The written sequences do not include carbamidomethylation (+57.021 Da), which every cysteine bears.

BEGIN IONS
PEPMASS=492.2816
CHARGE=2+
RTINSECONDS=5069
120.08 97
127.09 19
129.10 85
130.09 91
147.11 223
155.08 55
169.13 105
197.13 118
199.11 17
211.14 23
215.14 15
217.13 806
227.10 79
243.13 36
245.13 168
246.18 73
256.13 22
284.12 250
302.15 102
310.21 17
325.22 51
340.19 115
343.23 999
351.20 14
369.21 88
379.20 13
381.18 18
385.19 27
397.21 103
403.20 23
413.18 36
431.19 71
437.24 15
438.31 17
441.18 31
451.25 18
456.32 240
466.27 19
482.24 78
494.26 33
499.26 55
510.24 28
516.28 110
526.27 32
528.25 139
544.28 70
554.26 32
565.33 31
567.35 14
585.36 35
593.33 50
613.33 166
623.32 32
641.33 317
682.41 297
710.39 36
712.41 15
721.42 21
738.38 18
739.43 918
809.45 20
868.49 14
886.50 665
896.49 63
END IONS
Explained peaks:
y1 +K: 147.11
y2 +V: 246.18
y3 +P: 343.23
y4 +L: 456.32
y5 +E: 585.36
y6 +P: 682.41
y7 +G: 739.43
y8 +F: 886.50
b2 +PF: 245.13
b3 +G: 302.15
b5 +PE: 528.25
b6 +L: 641.33
b7 +P: 738.38
y1-H2O: 129.10
y1-NH3: 130.09
y3-H2O: 325.22
y4-H2O: 438.31
y5-H2O: 567.35
y7-H2O: 721.42
y8-H2O: 868.49
b5-H2O: 510.24
b6-H2O: 623.32
a2: 217.13
a6: 613.33
a7: 710.39
GP-CO internal: 127.09
GP internal: 155.08
PV-CO internal: 169.13
PV internal: 197.13
PE-CO internal: 199.11
LP internal: 211.14
EL-CO internal: 215.14
PE internal: 227.10
EL internal: 243.13
GPE internal: 284.12
LPV internal: 310.21
PEL internal: 340.19
GPEL internal: 397.21
FGPE internal: 431.19
PELP internal: 437.24
immonium F: 120.08
Potential peptides:
1. PFGPELPVK (99%)
Molecular formula: C48H74N10O12; Calculated monoisotopic mass: 982.5488 Da; Share of listed intensity explained: 88%; Cleavages seen: 8 of 8; Protein match: aconitate hydratase (g.37025, A0A1B6G2I2); Position in protein: 300-308; Observed mass: 982.549 Da; Termini: one end was not made by the enzyme

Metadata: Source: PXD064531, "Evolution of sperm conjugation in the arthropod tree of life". Experimental condition: organism: Cuerna striata; material: spermatostyles (pooled from several males); extract: SDS-PAGE gel slice, in-gel tryptic digest; fraction: gel slice 2. The protein sample was treated with trypsin for digestion. Run on Orbitrap Fusion Lumos.